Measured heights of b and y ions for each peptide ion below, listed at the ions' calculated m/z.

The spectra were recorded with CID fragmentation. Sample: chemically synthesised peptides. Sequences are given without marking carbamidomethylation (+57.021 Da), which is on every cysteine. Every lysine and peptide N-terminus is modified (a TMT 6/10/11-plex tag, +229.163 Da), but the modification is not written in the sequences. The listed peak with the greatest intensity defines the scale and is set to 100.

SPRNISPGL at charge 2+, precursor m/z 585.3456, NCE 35
286.176 | 100 [y3]
317.202 | 32 [b1]
342.703 | 39 [b4++]
373.208 | 18 [y4]
399.245 | 14 [b5++]
442.761 | 79 [b6++]
491.288 | 11 [b7++]
519.798 | 43 [b8++]
570.356 | 68 [b3]
684.399 | 7 [b4]
797.483 | 14 [b5]
853.489 | 71 [y8]
884.515 | 57 [b6]

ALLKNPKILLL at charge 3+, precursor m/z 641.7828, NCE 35
301.207 | 8 [b1]
414.291 | 15 [b2]
414.810 | 3 [y5++]
442.820 | 12 [b4++]
463.336 | 5 [y6++]
471.354 | 3 [y4]
499.842 | 25 [b5++]
520.357 | 73 [y7++]
527.375 | 12 [b3]
548.368 | 5 [b6++]
698.986 | 8 [y8++]
726.997 | 8 [b7++]
755.528 | 10 [y9++]
783.539 | 8 [b8++]
812.070 | 20 [y10++]
828.612 | 5 [y5]
840.081 | 10 [b9++]
884.633 | 100 [b4]
896.623 | 3 [b10++]
925.665 | 18 [y6]
998.676 | 5 [b5]
1039.708 | 10 [y7]

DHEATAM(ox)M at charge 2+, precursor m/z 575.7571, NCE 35
297.094 | 16 [y2]
341.672 | 3 [b4++]
345.197 | 2 [b1]
368.131 | 5 [y3]
392.195 | 7 [b5++]
427.714 | 25 [b6++]
469.179 | 17 [y4]
482.256 | 6 [b2]
501.232 | 100 [b7++]
540.216 | 3 [y5]
611.299 | 8 [b3]
669.258 | 1 [y6]
682.336 | 17 [b4]
783.383 | 14 [b5]
854.421 | 30 [b6]

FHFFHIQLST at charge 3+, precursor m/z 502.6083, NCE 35
207.098 | 4 [y2]
473.250 | 4 [b5++]
529.792 | 4 [b6++]
593.822 | 41 [b7++]
650.364 | 100 [b8++]
693.880 | 100 [b9++]

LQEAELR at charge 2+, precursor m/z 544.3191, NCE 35
175.119 | 8 [y1]
288.203 | 76 [y2]
343.254 | 7 [b1]
471.313 | 7 [b2]
488.283 | 18 [y4]
600.355 | 22 [b3]
617.325 | 3 [y5]
671.393 | 13 [b4]
745.384 | 9 [y6]
800.435 | 100 [b5]
913.519 | 12 [b6]

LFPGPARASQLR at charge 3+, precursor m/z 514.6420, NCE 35
175.119 | 15 [y1]
287.669 | 1 [y5++]
288.203 | 3 [y2]
343.254 | 18 [b1]
365.720 | 4 [y6++]
401.238 | 2 [y7++]
416.262 | 4 [y3]
449.764 | 7 [y8++]
478.275 | 10 [y9++]
484.798 | 30 [b7++]
490.323 | 50 [b2]
503.294 | 29 [y4]
520.316 | 1 [b8++]
526.802 | 26 [y10++]
563.832 | 9 [b9++]
574.331 | 33 [y5]
587.375 | 3 [b3]
600.336 | 44 [y11++]
627.861 | 100 [b10++]
644.397 | 49 [b4]
684.404 | 82 [b11++]
741.450 | 2 [b5]
812.487 | 4 [b6]
1254.716 | 1 [b10]

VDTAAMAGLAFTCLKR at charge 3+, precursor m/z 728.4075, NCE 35
329.239 | 9 [b1]
403.249 | 1 [y4++]
444.266 | 44 [b2]
453.773 | 3 [y5++]
527.307 | 8 [y6++]
532.377 | 4 [y2]
545.313 | 8 [b3]
562.826 | 5 [y7++]
616.350 | 15 [b4]
619.368 | 4 [y8++]
645.461 | 3 [y3]
647.879 | 13 [y9++]
683.397 | 15 [y10++]
687.387 | 35 [b5]
748.918 | 13 [y11++]
784.436 | 19 [y12++]
805.492 | 8 [y4]
818.428 | 20 [b6]
819.955 | 19 [y13++]
870.479 | 100 [y14++]
889.465 | 21 [b7]
906.539 | 15 [y5]
927.992 | 60 [y15++]
946.487 | 37 [b8]
1005.052 | 32 [b15++]
1053.608 | 19 [y6]
1059.571 | 8 [b9]
1124.645 | 17 [y7]
1130.608 | 9 [b10]
1237.729 | 3 [y8]
1277.676 | 4 [b11]
1294.750 | 11 [y9]
1365.787 | 7 [y10]
1496.828 | 3 [y11]
1567.865 | 1 [y12]

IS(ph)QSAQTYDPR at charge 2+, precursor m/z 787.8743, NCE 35
272.172 | 88 [y2]
343.254 | 2 [b1]
510.253 | 1 [b2]
638.311 | 1 [b3]
651.310 | 2 [y5]
725.343 | 2 [b4]
779.368 | 8 [y6]
850.405 | 3 [y7]
924.439 | 4 [b6]
937.437 | 2 [y8]
1065.496 | 3 [y9]
1188.550 | 3 [b8]
1303.577 | 100 [b9]